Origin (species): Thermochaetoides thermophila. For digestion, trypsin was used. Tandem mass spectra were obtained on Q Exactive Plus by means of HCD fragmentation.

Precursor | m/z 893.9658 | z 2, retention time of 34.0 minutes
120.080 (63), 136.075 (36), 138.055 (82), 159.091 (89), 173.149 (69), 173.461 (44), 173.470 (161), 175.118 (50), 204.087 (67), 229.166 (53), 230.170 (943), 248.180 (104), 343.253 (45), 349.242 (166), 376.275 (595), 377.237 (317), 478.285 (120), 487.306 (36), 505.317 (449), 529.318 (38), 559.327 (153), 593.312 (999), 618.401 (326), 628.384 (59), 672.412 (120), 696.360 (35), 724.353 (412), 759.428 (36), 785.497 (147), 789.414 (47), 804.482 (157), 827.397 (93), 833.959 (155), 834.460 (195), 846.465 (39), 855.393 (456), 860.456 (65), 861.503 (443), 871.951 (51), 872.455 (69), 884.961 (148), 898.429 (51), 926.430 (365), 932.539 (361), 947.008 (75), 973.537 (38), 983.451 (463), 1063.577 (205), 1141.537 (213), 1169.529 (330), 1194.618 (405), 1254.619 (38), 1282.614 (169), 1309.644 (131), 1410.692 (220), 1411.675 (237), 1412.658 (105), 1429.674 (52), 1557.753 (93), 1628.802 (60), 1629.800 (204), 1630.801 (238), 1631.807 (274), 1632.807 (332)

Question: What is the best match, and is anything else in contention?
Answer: [+229.1629]-FTDMMAGWIEK[+229.1629] - 99%

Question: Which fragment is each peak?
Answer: imm(F) at 120.080; imm(W) at 159.091; tag ion at 230.170; a1 at 349.242; y1 at 376.275; b1 at 377.237; b2 at 478.285; y2-H2O at 487.306; y2 at 505.317; b3 at 593.312; y3 at 618.401; a4 at 696.360; b4 at 724.353; y4 at 804.482; a5 at 827.397; b5 at 855.393; y5 at 861.503; p-H2O++ at 884.961; a6 at 898.429; b6 at 926.430; y6 at 932.539; b7 at 983.451; y7 at 1063.577; a8 at 1141.537; b8 at 1169.529; y8 at 1194.618; a9 at 1254.619; b9 at 1282.614; y9 at 1309.644; y10 at 1410.692

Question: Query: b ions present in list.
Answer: b1, b2, b3, b4, b5, b6, b7, b8 and b9.

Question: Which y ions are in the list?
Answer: y1, y2, y3, y4, y5, y6, y7, y8, y9 and y10.

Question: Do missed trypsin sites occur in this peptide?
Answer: Count: 0.

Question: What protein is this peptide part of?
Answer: Ser/thr protein phosphatase family-like protein (CTHT_0008110, G0RZY9, Chaetomium thermophilum), residues 597 to 607.